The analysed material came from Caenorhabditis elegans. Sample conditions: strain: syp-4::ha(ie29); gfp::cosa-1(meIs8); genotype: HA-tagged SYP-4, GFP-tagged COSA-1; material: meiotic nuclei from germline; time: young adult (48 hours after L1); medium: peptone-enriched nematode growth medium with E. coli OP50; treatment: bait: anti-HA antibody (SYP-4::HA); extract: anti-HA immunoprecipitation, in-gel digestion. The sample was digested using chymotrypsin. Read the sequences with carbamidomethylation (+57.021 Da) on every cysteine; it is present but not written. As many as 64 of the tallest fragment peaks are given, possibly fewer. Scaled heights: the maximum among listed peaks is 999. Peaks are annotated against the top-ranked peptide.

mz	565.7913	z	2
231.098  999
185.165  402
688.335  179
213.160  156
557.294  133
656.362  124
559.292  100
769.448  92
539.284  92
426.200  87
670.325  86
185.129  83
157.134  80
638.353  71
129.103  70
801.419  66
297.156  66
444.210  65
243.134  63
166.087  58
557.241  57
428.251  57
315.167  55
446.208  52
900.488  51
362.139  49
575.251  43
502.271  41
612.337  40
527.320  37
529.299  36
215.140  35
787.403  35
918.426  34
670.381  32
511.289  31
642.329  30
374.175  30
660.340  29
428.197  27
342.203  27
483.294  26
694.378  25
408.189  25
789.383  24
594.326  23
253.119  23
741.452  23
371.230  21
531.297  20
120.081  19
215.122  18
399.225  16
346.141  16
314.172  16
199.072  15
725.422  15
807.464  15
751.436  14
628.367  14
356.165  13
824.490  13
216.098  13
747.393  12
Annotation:
mz,ion
231.098,y2+
362.139,y3+
789.383,y7+
918.426,y8+
213.160,b2+
342.203,b3+
399.225,b4+
527.320,b5+
656.362,b6+
769.448,b7+
900.488,b8+
638.353,b6-H2O+
751.436,b7-H2O+
185.165,a2+
371.230,a4+
628.367,a6+
741.452,a7+
215.140,int. LE-CO
243.134,int. LE
297.156,int. EGK-H2O
315.167,int. EGK
356.165,int. EIM-H2O
374.175,int. EIM
428.251,int. LEGK
444.210,int. EGKE
502.271,int. KEIM
Best candidate: VLEGKEIMPD
Posterior probability: 99%
Alternatives: none
PTMs: none | Calculated mass: 1129.5689 Da | Share of listed intensity explained: 60% | Bond coverage: 7 of 9 | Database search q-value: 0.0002 | Protein match: Small ribosomal subunit protein uS2 (rps-0, P46769) | Observed mass: 1129.568 Da